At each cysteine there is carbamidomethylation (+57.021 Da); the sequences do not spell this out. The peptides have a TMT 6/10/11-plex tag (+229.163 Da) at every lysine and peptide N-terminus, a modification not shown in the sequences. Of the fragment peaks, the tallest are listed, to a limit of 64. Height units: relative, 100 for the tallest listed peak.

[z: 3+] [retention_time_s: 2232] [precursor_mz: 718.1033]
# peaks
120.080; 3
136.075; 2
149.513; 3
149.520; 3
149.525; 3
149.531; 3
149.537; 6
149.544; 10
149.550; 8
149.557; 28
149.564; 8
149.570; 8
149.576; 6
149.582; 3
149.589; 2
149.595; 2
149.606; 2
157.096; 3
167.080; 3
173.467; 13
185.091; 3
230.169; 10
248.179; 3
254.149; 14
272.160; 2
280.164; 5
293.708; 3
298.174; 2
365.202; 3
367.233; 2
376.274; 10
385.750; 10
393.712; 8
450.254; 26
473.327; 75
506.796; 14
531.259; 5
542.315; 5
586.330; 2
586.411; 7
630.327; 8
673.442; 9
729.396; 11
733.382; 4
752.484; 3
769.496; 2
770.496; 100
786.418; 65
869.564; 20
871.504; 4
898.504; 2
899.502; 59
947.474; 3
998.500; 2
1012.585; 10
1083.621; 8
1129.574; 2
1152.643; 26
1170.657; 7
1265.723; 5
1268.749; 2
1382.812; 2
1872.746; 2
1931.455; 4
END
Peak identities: 770.50 -> y5 | 473.33 -> y2 | 786.42 -> b6 | 899.50 -> b7 | 1152.64 -> b10-H2O | 869.56 -> y6 | 254.15 -> internal LAS-H2O | 729.40 -> b5 | 385.75 -> y5^2 | 1012.59 -> b8 | 230.17 -> intact tag | 376.27 -> y1 | 673.44 -> y4 | 630.33 -> b4 | 1083.62 -> b9 | 1170.66 -> b10 | 586.41 -> y3 | 1265.72 -> b11-H2O | 280.16 -> internal PSL-H2O | 531.26 -> b3 | 871.50 -> a7 | 293.71 -> y3^2 | 167.08 -> internal PS-H2O | 185.09 -> internal PS | 157.10 -> internal VG | 752.48 -> y5-H2O | 272.16 -> internal LAS | 298.17 -> internal PSL | 1382.81 -> b12
Proposed sequence: ADDVVGILASIVPSLPK - firm, 99%
Elemental formula: C93[13C]8H172N20[15N]2O28
Cleavages seen: 14 of 16
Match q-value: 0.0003
Source protein: Uncharacterized protein (CTHT_0067380, G0SGS4)
Protein positions: 1485-1501

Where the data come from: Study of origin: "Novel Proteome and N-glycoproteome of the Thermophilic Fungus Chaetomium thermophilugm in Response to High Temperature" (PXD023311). The biological material was derived from Thermochaetoides thermophila. Conditions of this sample: strain: CGMCC 3.17990; material: mycelium; medium: CCM medium; time: 3 days growth; temperature: 30, 50 and 55 °C mixed in one TMT set; fraction: 8. The proteins had been digested by trypsin. MS/MS on Q Exactive Plus, fragmentation by HCD.